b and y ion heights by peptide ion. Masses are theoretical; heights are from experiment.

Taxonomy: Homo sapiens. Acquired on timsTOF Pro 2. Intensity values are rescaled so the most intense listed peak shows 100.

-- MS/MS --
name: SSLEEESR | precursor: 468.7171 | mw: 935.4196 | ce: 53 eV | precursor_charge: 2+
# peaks
  175.119   71 = y1
  262.151   57 = y2
  391.194   100 = y3
  520.236   40 = y4
  649.279   98 = y5
  762.363   55 = y6
  849.395   50 = y7

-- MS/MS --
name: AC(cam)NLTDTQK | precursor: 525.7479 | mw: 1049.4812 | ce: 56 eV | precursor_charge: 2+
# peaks
  232.075   51 = b2
  275.171   83 = y2
  376.219   48 = y3
  459.202   72 = b4
  491.246   100 = y4
  592.294   35 = y5
  675.277   38 = b6
  705.378   75 = y6
  819.421   83 = y7
  979.451   45 = y8

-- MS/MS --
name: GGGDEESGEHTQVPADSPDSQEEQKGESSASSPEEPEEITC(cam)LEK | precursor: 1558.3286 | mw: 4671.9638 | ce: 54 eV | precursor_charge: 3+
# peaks
  389.239   50 = y3
  545.184   27 = b6
  549.270   11 = y4
  632.216   61 = b7
  642.260   57 = b13²⁺
  650.318   61 = y5
  689.237   32 = b8
  763.402   9 = y6
  818.280   12 = b9
  892.444   27 = y7
  955.339   57 = b10
  976.891   74 = b20²⁺
  1056.386   66 = b11
  1104.005   43 = y20²⁺
  1118.540   76 = y9
  1168.034   70 = y21²⁺
  1184.445   48 = b12
  1247.582   50 = y10
  1283.513   100 = b13
  1380.566   21 = b14
  1391.071   55 = b27²⁺
  1404.622   50 = y25²⁺
  1451.603   37 = b15
  1473.678   84 = y12
  1510.662   58 = y27²⁺
  1513.622   43 = b30²⁺
  1554.178   11 = y28²⁺
  1557.138   44 = b31²⁺
  1560.710   22 = y13
  1566.630   33 = b16
  1600.654   30 = b32²⁺
  1647.742   48 = y14
  1653.662   50 = b17
  1695.736   73 = y31²⁺
  1713.702   12 = b34²⁺
  1718.779   19 = y15
  1745.270   56 = y32²⁺
  1750.715   27 = b18
  1778.223   54 = b35²⁺
  1805.811   9 = y16
  1809.300   21 = y33²⁺
  1865.742   43 = b19
  1891.271   43 = b37²⁺
  1892.843   26 = y17
  1928.353   24 = y35²⁺
  1952.774   44 = b20

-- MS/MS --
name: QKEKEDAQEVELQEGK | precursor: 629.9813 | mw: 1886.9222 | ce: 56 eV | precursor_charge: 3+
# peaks
  204.134   45 = y2
  333.177   57 = y3
  386.203   17 = b3
  401.719   21 = y7²⁺
  415.206   18 = b7²⁺
  461.235   85 = y4
  466.240   23 = y8²⁺
  479.235   14 = b8²⁺
  514.298   18 = b4
  530.269   21 = y9²⁺
  543.757   20 = b9²⁺
  574.320   54 = y5
  593.291   20 = b10²⁺
  643.341   30 = b5
  657.812   20 = b11²⁺
  703.362   100 = y6
  758.368   20 = b6
  802.430   29 = y7
  816.392   15 = y14²⁺
  829.405   19 = b7
  931.473   87 = y8
  957.464   18 = b8
  1059.532   3 = y9
  1086.506   30 = b9
  1130.569   15 = y10
  1245.596   9 = y11
  1314.617   13 = b11
  1374.638   4 = y12
  1427.701   9 = b12

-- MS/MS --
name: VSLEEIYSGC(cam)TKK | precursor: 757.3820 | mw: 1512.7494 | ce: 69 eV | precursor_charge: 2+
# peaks
  275.208   40 = y2
  376.255   59 = y3
  429.234   21 = b4
  536.286   47 = y4
  558.277   32 = b5
  593.308   62 = y5
  680.340   76 = y6
  843.403   40 = y7
  956.487   33 = y8
  1085.530   50 = y9
  1214.572   100 = y10
  1327.656   56 = y11

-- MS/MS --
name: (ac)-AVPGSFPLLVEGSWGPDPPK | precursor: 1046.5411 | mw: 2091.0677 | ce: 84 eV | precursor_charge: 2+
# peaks
  244.166   58 = y2
  310.176   16 = b3
  341.218   100 = y3
  454.230   11 = b5
  553.298   25 = y5
  601.298   29 = b6
  610.320   28 = y6
  698.351   16 = b7
  796.399   21 = y7
  811.435   24 = b8
  883.431   16 = y8
  924.519   10 = b9
  940.452   48 = y9
  1069.495   37 = y10
  1168.563   12 = y11
  1281.647   17 = y12
  1394.731   4 = y13
  1491.784   52 = y14
  1725.885   14 = y16
  1782.906   3 = y17
  1879.959   13 = y18

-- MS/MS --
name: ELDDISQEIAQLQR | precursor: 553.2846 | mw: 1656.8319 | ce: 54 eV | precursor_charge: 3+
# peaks
  243.134   60 = b2
  416.262   100 = y3
  544.320   79 = y4
  615.357   79 = y5
  673.304   87 = b6
  728.441   57 = y6
  801.362   75 = b7
  857.484   69 = y7